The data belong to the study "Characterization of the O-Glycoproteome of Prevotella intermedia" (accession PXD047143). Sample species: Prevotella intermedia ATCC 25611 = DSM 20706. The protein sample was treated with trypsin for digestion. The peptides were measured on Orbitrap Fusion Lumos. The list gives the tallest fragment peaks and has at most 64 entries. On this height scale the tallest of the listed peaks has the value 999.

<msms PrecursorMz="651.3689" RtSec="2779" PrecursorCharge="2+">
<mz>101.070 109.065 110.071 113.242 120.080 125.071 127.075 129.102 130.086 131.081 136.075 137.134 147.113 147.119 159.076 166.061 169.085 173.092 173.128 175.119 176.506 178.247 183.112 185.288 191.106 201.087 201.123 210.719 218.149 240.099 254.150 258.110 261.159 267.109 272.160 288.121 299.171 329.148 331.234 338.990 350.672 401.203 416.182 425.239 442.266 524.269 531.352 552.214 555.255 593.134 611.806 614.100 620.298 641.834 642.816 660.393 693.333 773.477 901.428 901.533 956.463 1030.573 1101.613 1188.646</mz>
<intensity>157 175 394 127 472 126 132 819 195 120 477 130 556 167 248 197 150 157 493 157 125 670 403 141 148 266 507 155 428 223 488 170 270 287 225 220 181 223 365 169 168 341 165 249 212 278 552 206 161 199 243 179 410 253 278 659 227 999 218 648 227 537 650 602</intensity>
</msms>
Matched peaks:
* 147.113 = y1 +K
* 218.149 = y2 +A
* 331.234 = y3 +L
* 531.352 = y5 +SI
* 660.393 = y6 +E
* 773.477 = y7 +L
* 901.533 = y8 +Q
* 1030.573 = y9 +E
* 1101.613 = y10 +A
* 1188.646 = y11 +S
* 201.123 = b2 +LS
* 272.160 = b3 +A
* 401.203 = b4 +E
* 129.102 = y1-H2O
* 130.086 = y1-NH3
* 442.266 = y8-H2O²⁺
* 183.112 = b2-H2O
* 254.150 = b3-H2O
* 173.128 = a2
* 131.081 = internal SA-CO
* 159.076 = internal SA
* 173.092 = internal AE-CO
* 201.087 = internal AE
* 240.099 = internal EQ-H2O
* 258.110 = internal EQ
* 288.121 = internal SAE
* 329.148 = internal AEQ
* 101.070 = immonium Q
Assignment: LSAEQLESILAK (near certain)
Modified residues: none; Elemental formula: C57H100N14O20; Theoretical neutral mass: 1300.7238 Da; Cleavages seen: 10 of 11; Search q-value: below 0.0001; Protein: Diadenylate cyclase (dacA, A0A1P8JIW7); Location: 242-253; Precursor neutral mass: 1300.723 Da